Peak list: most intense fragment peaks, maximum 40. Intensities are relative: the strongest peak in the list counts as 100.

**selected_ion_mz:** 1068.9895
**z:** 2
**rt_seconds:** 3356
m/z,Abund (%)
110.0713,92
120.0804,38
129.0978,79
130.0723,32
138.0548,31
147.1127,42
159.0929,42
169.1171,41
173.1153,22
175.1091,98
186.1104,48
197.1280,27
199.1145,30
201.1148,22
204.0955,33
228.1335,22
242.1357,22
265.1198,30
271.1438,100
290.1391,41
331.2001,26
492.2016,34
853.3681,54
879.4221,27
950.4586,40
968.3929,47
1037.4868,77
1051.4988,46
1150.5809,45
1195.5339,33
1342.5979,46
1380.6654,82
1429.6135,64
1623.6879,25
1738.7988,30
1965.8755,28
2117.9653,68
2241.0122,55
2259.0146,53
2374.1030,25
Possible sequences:
1. EYYDSVTELSACTASELQK: very likely, 90%
Formula: C91H141N21O36S
Monoisotopic mass: 2135.9569 Da
Intensity explained: 19%
Cleavages seen: 6 of 18
Neutral mass: 2135.964 Da
Order not fixed by the main ion series: E1-V6, T7-E8, C12-Q18
Peak annotations:
- 147.1127: y1
- 265.1198: a2
- 879.4221: y8
- 950.4586: y9
- 1037.4868: y10
- 1150.5809: y11
- 1380.6654: y13

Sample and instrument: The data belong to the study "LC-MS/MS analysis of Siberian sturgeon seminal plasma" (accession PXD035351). The sample analysed here came from Acipenser baerii. Experimental condition: material: seminal plasma; treatment: LH-RH injection. The protease here was trypsin. The spectra were recorded on Orbitrap Exploris 480.